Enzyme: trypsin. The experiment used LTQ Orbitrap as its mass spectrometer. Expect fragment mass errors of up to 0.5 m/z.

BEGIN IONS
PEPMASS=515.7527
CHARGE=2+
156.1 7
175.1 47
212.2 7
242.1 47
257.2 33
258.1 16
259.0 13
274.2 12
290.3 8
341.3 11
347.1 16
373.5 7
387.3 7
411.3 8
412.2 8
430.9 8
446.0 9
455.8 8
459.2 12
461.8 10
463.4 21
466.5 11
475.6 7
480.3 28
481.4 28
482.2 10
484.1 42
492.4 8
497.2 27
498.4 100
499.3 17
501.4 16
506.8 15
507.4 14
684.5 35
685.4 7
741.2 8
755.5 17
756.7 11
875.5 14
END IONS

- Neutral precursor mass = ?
  1029.491 Da [(m/z − 1.00728) × 2].

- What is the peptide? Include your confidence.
  M[Oxidation]QASIEKAH (confidence 90%)

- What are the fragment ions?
  484.1 y4 | 684.5 y6 | 755.5 y7 | 347.1 b3 | 506.8 p-H2O^2 | 875.5 b8 | 685.4 y6 isotope | 156.1 y1

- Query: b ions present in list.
  b3 and b8.

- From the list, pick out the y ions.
  y1, y4, y6 and y7.